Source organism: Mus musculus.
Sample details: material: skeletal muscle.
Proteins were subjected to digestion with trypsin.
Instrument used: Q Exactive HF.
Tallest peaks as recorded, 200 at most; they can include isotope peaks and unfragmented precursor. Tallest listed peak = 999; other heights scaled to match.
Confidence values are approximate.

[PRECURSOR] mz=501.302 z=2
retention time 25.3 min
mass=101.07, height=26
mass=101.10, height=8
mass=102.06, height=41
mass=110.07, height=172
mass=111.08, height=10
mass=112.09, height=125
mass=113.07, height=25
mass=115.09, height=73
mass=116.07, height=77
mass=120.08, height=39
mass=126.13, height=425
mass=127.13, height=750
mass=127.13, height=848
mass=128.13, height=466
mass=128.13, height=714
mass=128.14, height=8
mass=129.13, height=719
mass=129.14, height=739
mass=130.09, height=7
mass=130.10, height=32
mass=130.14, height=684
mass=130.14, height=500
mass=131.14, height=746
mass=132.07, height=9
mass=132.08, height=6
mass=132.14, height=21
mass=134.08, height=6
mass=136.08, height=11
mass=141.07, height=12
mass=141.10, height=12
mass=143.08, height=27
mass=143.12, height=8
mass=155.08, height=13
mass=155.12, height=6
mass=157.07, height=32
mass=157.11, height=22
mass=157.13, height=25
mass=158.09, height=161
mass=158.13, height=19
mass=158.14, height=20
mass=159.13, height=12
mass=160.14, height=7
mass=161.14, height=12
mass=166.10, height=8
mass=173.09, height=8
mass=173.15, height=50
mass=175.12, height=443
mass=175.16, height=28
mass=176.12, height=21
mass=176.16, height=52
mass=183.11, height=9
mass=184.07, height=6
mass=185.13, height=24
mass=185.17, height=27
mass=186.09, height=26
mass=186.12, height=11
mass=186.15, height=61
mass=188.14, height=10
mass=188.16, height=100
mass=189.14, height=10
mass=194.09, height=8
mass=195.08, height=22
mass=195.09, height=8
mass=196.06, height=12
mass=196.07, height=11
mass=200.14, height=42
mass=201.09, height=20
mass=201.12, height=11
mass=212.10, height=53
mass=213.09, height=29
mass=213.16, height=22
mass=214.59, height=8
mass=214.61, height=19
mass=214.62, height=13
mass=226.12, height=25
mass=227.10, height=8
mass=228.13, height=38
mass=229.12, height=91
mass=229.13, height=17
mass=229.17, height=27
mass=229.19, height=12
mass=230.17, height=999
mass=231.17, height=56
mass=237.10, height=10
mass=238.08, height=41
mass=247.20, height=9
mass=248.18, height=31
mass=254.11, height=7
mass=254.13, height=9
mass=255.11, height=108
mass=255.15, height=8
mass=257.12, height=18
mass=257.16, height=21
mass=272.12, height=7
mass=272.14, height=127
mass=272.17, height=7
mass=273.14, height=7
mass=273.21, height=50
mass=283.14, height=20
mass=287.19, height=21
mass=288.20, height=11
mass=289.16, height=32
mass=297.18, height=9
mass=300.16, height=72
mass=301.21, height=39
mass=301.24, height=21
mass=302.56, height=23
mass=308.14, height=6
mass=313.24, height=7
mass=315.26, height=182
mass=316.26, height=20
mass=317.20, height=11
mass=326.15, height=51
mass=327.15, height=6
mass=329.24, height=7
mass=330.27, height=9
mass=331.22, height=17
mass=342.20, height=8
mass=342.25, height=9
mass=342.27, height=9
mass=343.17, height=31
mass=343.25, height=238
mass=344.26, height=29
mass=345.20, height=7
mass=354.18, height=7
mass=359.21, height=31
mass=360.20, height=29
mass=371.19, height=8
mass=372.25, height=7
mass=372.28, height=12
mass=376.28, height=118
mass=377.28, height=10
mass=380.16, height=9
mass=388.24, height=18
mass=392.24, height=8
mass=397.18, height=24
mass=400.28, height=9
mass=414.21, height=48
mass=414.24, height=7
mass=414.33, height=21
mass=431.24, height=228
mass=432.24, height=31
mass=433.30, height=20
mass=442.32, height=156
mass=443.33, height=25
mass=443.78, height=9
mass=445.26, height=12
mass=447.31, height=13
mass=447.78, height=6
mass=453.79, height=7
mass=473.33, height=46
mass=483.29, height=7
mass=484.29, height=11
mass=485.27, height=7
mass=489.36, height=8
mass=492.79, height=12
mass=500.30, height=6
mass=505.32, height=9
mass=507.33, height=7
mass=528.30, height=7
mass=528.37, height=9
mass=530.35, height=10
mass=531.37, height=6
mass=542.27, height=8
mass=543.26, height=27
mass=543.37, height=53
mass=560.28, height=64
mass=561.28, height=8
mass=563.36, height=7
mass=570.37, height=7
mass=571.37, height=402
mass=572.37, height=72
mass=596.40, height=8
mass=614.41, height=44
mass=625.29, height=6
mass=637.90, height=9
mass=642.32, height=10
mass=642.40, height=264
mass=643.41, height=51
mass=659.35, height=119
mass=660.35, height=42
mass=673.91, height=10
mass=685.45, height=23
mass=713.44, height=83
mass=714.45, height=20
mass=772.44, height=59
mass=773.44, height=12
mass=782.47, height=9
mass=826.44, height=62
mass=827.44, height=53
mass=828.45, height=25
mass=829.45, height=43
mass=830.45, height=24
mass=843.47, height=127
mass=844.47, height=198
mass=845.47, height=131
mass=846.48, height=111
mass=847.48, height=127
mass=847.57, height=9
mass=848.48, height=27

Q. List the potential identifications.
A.
- (+229.16)-IVEAANR, probability 99%

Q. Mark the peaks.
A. 102.06 (imm(E)) | 112.09 (imm(R-NH3)) | 126.13 (reporter) | 127.13 (reporter) | 127.13 (reporter) | 128.13 (reporter) | 128.13 (reporter) | 128.14 (reporter) | 129.13 (reporter) | 129.14 (reporter) | 130.14 (reporter) | 130.14 (reporter) | 131.14 (reporter) | 132.14 (reporter 13C) | 157.11 (y1-H2O+) | 158.09 (y1-NH3+) | 175.12 (y1+) | 176.12 (y1+ 13C) | 230.17 (intact tag) | 231.17 (intact tag 13C) | 254.11 (int. EAA-H2O) | 257.12 (int. AAN) | 272.12 (int. EAA) | 272.14 (y2-NH3+) | 273.14 (y2-NH3+ 13C) | 289.16 (y2+) | 300.16 (int. VEA) | 315.26 (a1+) | 316.26 (a1+ 13C) | 343.17 (y3-NH3+) | 343.25 (b1+) | 344.26 (b1+ 13C) | 360.20 (y3+) | 371.19 (int. VEAA) | 414.21 (y4-NH3+) | 414.33 (a2+) | 431.24 (y4+) | 432.24 (y4+ 13C) | 442.32 (b2+) | 443.33 (b2+ 13C) | 492.79 (precursor-NH3++) | 542.27 (y5-H2O+) | 543.26 (y5-NH3+) | 543.37 (a3+) | 560.28 (y5+) | 561.28 (y5+ 13C) | 571.37 (b3+) | 572.37 (b3+ 13C) | 614.41 (a4+) | 642.32 (y6-NH3+) | 642.40 (b4+) | 643.41 (b4+ 13C) | 659.35 (y6+) | 660.35 (y6+ 13C) | 685.45 (a5+) | 713.44 (b5+) | 714.45 (b5+ 13C)

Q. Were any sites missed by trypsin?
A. Count: 0.

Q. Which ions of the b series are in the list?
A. b1, b2, b3, b4 and b5.